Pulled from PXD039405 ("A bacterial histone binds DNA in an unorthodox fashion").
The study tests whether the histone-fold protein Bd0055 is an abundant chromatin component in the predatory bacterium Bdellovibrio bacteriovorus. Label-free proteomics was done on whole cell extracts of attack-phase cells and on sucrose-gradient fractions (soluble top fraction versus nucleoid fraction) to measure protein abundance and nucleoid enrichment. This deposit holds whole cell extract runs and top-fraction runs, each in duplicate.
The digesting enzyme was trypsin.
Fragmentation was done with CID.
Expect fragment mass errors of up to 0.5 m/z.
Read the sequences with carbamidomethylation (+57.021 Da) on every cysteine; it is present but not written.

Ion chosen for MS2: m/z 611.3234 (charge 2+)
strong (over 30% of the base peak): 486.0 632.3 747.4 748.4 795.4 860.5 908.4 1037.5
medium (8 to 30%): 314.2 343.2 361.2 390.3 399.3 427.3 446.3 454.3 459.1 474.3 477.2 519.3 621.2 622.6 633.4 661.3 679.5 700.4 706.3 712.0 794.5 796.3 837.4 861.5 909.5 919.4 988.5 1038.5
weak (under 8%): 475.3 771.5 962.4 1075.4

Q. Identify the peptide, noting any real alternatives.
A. ALELYADADLK
Certainty: very strong, 99%

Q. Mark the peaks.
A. [(446.3, "y4"), (632.3, "y6"), (795.4, "y7"), (908.4, "y8"), (1037.5, "y9"), (519.3, "y9++"), (314.2, "b3"), (427.3, "b4"), (661.3, "b6"), (962.4, "b9"), (1075.4, "b10"), (399.3, "a4"), (633.4, "y6 M+1"), (796.3, "y7 M+1"), (909.5, "y8 M+1"), (1038.5, "y9 M+1")]

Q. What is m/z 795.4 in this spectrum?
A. The identity of the m/z 795.4 peak is y7: the last 7 residues (YADADLK), charge 1+.

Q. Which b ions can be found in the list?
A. b3, b4, b6, b9 and b10.

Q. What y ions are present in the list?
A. y4, y6, y7, y8 and y9.

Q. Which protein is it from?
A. Probable acyl-CoA dehydrogenase (Bd2924, Q6MJ59, Bdellovibrio bacteriovorus), residues 141 to 151.